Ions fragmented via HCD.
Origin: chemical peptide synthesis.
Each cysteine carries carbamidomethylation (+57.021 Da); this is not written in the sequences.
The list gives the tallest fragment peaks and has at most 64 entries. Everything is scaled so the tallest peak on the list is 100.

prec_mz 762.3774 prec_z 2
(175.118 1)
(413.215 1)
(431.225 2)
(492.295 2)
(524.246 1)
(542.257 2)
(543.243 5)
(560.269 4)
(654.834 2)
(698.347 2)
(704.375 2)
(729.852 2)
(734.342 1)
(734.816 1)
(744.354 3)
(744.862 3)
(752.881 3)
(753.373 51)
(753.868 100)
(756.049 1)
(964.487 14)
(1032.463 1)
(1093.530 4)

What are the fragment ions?
175.118 is y1; 413.215 is b4-H2O; 431.225 is b4; 492.295 is y4; 542.257 is b5-H2O; 543.243 is b5-NH3; 560.269 is b5; 654.834 is y11^2; 698.347 is y12^2; 704.375 is y6; 753.373 is precursor-H2O^2; 753.868 is precursor-NH3^2; 964.487 is y8; 1032.463 is b9; 1093.530 is y9

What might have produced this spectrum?
- QSSKEPYPDFVAR: 0.99

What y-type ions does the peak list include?
y1, y4, y6, y8, y9, y11 and y12.